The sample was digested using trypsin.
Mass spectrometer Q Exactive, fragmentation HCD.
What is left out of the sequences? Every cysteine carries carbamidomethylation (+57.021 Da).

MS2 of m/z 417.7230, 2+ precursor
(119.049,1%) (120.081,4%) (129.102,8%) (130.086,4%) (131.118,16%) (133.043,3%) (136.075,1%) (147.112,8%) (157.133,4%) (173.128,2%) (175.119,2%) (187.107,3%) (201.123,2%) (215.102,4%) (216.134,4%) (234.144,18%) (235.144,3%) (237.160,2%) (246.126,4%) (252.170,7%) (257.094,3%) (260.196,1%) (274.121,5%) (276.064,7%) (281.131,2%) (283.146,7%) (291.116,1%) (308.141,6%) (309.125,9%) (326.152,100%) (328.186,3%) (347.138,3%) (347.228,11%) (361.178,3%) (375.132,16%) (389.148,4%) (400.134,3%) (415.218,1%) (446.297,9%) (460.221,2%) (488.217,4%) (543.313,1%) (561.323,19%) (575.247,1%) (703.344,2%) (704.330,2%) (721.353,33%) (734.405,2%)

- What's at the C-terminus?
  Lysine (K)

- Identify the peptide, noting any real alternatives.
  #1 LCDVLSK - 0.99

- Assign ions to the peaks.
  147.112 y1
234.144 y2
347.228 y3
446.297 y4
561.323 y5
721.353 y6
361.178 y6 2+
274.121 b2
389.148 b3
488.217 b4
129.102 y1-H2O
130.086 y1-NH3
216.134 y2-H2O
543.313 y5-H2O
703.344 y6-H2O
704.330 y6-NH3
246.126 a2
460.221 a4
328.186 int. DVL
375.132 int. CDV
415.218 int. DVLS
133.043 imm(C(cam))

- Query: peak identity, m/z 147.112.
  m/z: 147.112 | Ion: y1 | Description: the last residue (K), charge 1+

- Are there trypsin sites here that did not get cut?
  It has none.